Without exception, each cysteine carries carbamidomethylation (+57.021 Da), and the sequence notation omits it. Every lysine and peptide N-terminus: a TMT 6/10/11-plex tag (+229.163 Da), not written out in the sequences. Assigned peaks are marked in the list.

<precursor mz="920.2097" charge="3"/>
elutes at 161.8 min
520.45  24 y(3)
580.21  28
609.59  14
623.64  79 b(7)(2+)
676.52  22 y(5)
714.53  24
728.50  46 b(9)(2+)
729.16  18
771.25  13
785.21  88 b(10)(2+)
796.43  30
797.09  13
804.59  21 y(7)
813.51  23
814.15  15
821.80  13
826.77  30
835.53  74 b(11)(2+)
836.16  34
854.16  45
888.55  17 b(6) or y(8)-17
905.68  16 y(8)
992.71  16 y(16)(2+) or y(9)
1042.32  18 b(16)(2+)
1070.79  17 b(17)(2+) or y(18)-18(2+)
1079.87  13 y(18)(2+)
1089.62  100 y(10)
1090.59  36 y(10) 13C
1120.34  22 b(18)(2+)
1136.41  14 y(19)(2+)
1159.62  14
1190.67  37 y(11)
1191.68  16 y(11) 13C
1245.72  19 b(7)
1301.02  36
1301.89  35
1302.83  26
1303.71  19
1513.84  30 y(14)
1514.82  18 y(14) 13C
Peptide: EELSSLKPILTPSTGAGVGSK, 0.99
Modified residues: only the fixed ones | Molecular formula: C114[13C]12H215N26[15N]3O38 | Calculated monoisotopic mass: 2757.6096 Da | Matched intensity: 63% | Cleavages seen: 10 of 20 | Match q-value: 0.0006 | Source protein: Collagen alpha-3(VI) chain (Col6a3, E9PWQ3) | Taxon: Mus musculus | Neutral mass: 2757.607 Da

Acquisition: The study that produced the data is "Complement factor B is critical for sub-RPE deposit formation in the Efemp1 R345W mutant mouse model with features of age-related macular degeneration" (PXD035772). Material from Mus musculus was analysed. Proteins were cut into peptides with trypsin. MS2 spectra: CID, acquired on Orbitrap Fusion Lumos. Fragment tolerance: 0.5 m/z.